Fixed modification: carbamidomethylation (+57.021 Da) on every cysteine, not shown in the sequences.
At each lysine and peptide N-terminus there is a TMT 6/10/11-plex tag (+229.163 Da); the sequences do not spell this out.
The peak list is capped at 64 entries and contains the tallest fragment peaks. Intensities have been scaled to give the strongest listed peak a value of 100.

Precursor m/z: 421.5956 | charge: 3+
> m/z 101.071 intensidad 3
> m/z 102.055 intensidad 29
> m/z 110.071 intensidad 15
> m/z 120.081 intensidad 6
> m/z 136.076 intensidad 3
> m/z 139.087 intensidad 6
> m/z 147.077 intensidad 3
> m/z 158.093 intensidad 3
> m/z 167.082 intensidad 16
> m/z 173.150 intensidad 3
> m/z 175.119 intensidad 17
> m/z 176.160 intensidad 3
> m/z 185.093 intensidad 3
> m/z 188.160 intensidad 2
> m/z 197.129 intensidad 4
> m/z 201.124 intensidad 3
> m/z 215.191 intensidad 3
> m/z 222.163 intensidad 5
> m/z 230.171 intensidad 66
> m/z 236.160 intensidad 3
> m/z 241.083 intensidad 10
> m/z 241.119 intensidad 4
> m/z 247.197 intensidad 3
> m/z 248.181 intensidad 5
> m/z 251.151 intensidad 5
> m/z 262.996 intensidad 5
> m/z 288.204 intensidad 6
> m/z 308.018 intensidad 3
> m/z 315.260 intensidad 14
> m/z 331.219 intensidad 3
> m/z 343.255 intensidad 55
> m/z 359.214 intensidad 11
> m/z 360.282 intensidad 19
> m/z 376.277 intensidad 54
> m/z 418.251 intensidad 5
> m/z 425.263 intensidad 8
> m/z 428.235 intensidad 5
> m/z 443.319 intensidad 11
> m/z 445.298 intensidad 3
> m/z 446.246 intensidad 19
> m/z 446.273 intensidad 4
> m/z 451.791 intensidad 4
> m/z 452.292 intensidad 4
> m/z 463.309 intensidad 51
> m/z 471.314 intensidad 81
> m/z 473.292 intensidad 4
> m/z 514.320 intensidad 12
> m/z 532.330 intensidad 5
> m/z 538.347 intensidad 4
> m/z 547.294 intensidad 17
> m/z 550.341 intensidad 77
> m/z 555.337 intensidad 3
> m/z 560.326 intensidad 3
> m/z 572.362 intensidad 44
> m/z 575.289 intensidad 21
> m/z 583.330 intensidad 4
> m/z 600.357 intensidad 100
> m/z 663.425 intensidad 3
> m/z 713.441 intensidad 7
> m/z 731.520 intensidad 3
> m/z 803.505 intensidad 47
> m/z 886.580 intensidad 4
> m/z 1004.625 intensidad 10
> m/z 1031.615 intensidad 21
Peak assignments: 376.277 = y1, 463.309 = y2, 550.341 = y3, 663.425 = y4, 343.255 = b1, 471.314 = b2, 600.357 = b3, 713.441 = b4, 445.298 = y2-H2O, 532.330 = y3-H2O, 583.330 = b3-NH3, 315.260 = a1, 443.319 = a2, 572.362 = a3, 201.124 = internal-LS, 101.071 = Q immonium, 102.055 = E immonium, 230.171 = tag ion
Leading candidate: LQELSSK
Match probability: 0.99
PTMs: only the fixed ones | Formula: C50[13C]8H101N11[15N]2O17 | Theoretical neutral mass: 1261.7647 Da | Error: +0.2 ppm | Intensity explained: 63% | Cleavages seen: 6 of 6 | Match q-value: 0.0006 | Protein: Fatty acid synthase (FASN, P49327) | Residues: 2187-2193 | Protein's organism: Homo sapiens

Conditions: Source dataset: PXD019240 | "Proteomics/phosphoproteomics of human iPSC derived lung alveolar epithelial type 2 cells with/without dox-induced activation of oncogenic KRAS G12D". Material from Homo sapiens was analysed. Experimental condition: strain: iPSC line with NKX2-1 GFP and SFTPC tdTomato reporters; material: iPSC-derived alveolar epithelial type 2 cells; genotype: doxycycline-inducible KRAS G12D in AAVS1; extract: whole proteome; tmt mix: doxycycline vs vehicle. The digestion used trypsin. The data come from Q Exactive HF-X. Fragment peaks have been charge-reduced to 1+ wherever their charge could be determined.